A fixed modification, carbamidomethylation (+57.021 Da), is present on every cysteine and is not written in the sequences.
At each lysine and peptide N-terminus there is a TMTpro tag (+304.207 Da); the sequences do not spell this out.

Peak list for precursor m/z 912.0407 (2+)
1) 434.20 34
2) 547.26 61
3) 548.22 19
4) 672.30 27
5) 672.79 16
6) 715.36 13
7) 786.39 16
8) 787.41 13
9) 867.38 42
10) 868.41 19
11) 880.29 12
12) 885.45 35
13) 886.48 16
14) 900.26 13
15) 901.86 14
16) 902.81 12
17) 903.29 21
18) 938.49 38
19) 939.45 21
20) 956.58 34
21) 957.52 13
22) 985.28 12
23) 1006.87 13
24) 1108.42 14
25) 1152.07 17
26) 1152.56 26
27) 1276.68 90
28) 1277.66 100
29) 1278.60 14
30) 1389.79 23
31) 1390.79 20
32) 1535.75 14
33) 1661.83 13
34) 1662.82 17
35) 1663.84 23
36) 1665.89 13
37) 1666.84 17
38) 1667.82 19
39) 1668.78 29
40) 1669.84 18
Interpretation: ELPAAVAPAGPVSLAR - probable
Modified residues: only the fixed ones
Chemical formula: C76[13C]7H140N20[15N]2O23
Theoretical neutral mass: 1822.0637 Da
Error: +1.7 ppm
Intensity explained: 53%
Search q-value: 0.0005
Marked peaks: y9 = 867.38 | y10 = 938.49 | y14 = 1276.68 | y15 = 1389.79 | b1 = 434.20 | b2 = 547.26 | b4 = 715.36 | b5 = 786.39 | b6 = 885.45 | b7 = 956.58 | parent-H2O²⁺ = 903.29 | b2+i = 548.22 | y9+i = 868.41 | b6+i = 886.48 | y10+i = 939.45 | b7+i = 957.52 | y15+i = 1390.79

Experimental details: The sample was prepared from Macaca mulatta. Sample details: run type: fraction series; material: seminal fluid; mixed conditions: pre-THC, moderate THC, heavy THC and post-discontinuation samples plus pooled reference. Protease: trypsin. Instrument for these spectra: Orbitrap Fusion. MS2 resolution: low (0.5 m/z tolerance).